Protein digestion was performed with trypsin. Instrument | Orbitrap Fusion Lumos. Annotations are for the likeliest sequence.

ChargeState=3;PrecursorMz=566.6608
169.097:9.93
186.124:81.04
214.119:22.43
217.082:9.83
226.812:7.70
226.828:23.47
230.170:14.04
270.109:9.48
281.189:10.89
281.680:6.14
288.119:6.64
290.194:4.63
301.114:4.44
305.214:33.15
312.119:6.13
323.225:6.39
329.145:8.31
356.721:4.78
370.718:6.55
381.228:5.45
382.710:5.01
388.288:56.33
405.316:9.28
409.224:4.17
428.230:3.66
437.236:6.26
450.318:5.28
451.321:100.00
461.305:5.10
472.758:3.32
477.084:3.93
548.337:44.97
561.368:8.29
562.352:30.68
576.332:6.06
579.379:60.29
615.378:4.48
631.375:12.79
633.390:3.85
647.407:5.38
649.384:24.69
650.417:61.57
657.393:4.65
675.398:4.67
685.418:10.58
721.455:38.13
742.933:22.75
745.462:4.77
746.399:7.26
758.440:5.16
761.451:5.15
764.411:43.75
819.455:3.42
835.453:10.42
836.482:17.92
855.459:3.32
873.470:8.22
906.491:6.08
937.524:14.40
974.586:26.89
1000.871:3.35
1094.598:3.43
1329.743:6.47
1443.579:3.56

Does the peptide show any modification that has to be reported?
Yes, report a TMTpro tag on K4 and a TMTpro tag on K10.

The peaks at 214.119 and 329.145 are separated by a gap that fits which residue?
The gap comes to 115.026. The residue that fits is aspartate (D), residue mass 115.027.

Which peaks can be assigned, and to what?
451.321 y1 +K[TMTpro]
579.379 y2 +Q
290.194 y2 2+
650.417 y3 +A
721.455 y4 +A
836.482 y5 +D
937.524 y6 +T
685.418 y7 2+ +K[TMTpro]
742.933 y8 2+ +D
214.119 b2 +NV
329.145 b3 +D
761.451 b4 +K[TMTpro]
381.228 b4 2+
561.368 y2-H2O
562.352 y2-NH3
281.680 y2-NH3 2+
633.390 y3-NH3
819.455 y5-NH3
312.119 b3-NH3
186.124 a2
217.082 int. TD
270.109 int. TDA-H2O
288.119 int. TDA
548.337 int. DK[TMTpro]
631.375 int. DK[TMTpro]T-H2O
647.407 int. VDK[TMTpro]
649.384 int. DK[TMTpro]T
764.411 int. DK[TMTpro]TD
305.214 whole tag

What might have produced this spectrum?
NVDK[TMTpro]TDAAQK[TMTpro] (very strong, 99%)

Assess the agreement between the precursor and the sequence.
The deviation from the calculated m/z of 566.6608 is 0.0 ppm.